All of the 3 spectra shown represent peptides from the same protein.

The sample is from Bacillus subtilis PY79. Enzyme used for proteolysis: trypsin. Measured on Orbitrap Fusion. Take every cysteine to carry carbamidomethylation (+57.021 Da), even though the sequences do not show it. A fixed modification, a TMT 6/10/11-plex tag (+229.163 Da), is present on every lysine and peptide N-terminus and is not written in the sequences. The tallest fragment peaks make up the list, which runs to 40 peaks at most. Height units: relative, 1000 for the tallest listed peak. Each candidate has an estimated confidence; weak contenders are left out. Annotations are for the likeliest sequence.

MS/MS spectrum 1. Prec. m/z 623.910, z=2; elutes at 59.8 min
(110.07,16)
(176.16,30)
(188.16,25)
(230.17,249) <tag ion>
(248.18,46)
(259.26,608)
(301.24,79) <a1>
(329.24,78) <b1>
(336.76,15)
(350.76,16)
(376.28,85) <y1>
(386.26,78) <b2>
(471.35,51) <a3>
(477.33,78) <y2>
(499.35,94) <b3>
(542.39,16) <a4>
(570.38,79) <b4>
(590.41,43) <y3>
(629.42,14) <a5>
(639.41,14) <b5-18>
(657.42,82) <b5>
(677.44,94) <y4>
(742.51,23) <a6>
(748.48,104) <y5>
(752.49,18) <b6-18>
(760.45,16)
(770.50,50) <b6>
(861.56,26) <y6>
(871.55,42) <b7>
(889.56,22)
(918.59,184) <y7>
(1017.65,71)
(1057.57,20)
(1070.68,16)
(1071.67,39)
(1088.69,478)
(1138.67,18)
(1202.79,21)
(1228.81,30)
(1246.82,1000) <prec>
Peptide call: VGLASLTK
Confidence: near certain

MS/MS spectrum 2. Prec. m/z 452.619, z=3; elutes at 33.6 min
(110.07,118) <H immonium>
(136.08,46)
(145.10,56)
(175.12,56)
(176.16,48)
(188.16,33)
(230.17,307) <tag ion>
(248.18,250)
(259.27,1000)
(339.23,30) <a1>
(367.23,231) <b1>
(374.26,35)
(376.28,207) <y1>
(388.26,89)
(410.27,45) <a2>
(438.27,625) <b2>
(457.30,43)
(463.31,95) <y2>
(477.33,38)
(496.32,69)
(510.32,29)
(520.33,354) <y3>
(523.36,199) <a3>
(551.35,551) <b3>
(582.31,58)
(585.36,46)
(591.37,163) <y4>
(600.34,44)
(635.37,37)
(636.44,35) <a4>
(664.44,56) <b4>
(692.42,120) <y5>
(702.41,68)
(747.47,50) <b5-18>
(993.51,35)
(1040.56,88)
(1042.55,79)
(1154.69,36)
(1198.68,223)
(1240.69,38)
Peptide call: HALITAGSK
Confidence: near certain

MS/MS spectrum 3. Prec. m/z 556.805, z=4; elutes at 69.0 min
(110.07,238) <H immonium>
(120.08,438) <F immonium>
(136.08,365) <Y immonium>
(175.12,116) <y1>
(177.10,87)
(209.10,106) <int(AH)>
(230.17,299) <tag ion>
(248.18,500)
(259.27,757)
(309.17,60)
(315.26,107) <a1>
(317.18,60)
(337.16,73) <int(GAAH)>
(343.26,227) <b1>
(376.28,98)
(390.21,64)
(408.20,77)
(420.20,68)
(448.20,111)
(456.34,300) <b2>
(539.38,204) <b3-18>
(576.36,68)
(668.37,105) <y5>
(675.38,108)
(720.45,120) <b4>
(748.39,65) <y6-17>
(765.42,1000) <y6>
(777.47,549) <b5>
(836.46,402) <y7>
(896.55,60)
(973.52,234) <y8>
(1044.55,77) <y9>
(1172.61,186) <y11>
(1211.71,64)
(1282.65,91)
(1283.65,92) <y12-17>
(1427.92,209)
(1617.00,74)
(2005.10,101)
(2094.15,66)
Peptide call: IITYGFQGAAHAPGWLHR
Confidence: near certain

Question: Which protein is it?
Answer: Putative oxidoreductase YtkK (ytkK, O34308).

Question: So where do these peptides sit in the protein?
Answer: HALITAGSK (3-11), IITYGFQGAAHAPGWLHR (135-152), VGLASLTK (160-167).

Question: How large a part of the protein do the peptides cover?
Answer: 35 of the 255 residues, or 14%.